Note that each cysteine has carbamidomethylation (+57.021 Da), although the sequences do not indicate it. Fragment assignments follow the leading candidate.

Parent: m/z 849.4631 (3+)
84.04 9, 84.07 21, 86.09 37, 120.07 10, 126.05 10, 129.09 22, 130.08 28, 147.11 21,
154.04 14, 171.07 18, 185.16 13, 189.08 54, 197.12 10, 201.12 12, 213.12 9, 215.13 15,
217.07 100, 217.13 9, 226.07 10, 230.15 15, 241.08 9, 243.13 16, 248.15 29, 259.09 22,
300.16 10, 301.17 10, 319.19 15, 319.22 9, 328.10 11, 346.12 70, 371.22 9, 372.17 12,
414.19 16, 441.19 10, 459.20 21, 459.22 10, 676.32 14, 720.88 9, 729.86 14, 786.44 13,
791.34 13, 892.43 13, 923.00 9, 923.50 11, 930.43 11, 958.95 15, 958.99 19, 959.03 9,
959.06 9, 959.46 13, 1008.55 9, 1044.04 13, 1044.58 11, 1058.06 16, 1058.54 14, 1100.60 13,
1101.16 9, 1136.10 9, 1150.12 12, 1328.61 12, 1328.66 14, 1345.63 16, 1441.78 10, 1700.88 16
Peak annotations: 1044.58 y18++; 346.12 b3; 459.20 b4; 958.99 b16++; 1058.06 b18++; 1150.12 b20++; 230.15 y2-H2O
Peptide matches:
  SEELIGEVLREFNREDVVIATK | 60%
  none of these | 40%

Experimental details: Sample from Bacillus subtilis. Sample details: extract: phosphopeptide enrichment. Proteolysis was carried out with trypsin. The peptides were measured on TripleTOF 5600.